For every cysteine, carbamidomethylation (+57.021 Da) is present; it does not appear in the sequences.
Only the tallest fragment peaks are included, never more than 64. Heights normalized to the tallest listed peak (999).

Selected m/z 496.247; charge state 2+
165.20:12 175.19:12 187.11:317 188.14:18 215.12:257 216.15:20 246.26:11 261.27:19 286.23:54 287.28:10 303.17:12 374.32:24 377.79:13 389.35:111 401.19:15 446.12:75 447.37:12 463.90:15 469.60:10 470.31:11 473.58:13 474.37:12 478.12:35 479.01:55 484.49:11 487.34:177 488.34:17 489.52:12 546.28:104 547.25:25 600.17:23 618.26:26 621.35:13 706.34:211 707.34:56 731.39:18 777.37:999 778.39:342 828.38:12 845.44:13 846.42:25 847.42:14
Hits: {"TLACGDLNK": "secure"}
Modifications: only the fixed ones | Chemical formula: C40H70N12O15S | Theoretical neutral mass: 990.4804 Da | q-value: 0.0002
Marked peaks:
m/z 777.37: y7
m/z 778.39: y7 M+1
m/z 187.11: a2
m/z 215.12: b2
m/z 706.34: y6
m/z 487.34: precursor-H2O^2
m/z 389.35: y7^2
m/z 546.28: y5
m/z 707.34: y6 M+1
m/z 286.23: b3
m/z 618.26: b6
m/z 547.25: y5 M+1
m/z 374.32: y3
m/z 600.17: b6-H2O

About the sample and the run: Species sampled: Magallana gigas. Recorded for this sample: material: gill mitochondria; extract: phosphoprotein-enriched mitochondrial proteins. Digested with trypsin. Note that fragmentation was by CID. Fragment m/z values are accurate only to about 0.5.